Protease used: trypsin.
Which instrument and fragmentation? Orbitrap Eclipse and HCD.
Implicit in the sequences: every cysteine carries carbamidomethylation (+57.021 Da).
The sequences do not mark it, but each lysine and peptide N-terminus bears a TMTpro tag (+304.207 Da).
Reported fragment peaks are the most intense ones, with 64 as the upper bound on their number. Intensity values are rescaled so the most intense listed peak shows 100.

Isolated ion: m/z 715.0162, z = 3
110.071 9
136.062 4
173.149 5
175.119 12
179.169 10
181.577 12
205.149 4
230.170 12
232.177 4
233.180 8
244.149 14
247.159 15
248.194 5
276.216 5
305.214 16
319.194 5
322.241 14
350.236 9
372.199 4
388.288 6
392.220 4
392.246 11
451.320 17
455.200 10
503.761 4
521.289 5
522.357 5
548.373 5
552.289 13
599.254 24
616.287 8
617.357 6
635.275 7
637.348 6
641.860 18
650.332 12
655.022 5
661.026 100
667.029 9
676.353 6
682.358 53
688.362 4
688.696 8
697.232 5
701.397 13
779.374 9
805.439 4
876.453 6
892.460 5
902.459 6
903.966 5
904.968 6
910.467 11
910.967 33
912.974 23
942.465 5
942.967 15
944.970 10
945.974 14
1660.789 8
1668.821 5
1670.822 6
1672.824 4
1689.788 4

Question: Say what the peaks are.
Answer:
m/z 682.358: precursor-H3PO4+++
m/z 641.860: b6++
m/z 305.214: whole tag
m/z 175.119: y1
m/z 650.332: b3
m/z 392.246: b1
m/z 779.374: b4
m/z 616.287: y5-H3PO4
m/z 697.232: y5-NH3
m/z 521.289: b2
m/z 372.199: y3-CH4SO
m/z 805.439: b9-H3PO4++

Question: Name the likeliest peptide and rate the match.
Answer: SEEEAKFPT(ph)M(ox)NR (very strong, 99%)

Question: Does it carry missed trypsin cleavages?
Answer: No cut occurred after K6, so the count is 1.

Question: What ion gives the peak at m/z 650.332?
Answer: Identity of m/z 650.332: b3 - the first 3 residues (SEE), charge 1+.

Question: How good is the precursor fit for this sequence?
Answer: m/z calculated: 715.0177. Resulting error: -2.1 ppm.

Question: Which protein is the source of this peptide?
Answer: Protein kinase C delta type (Prkcd, P28867), residues 133 to 144.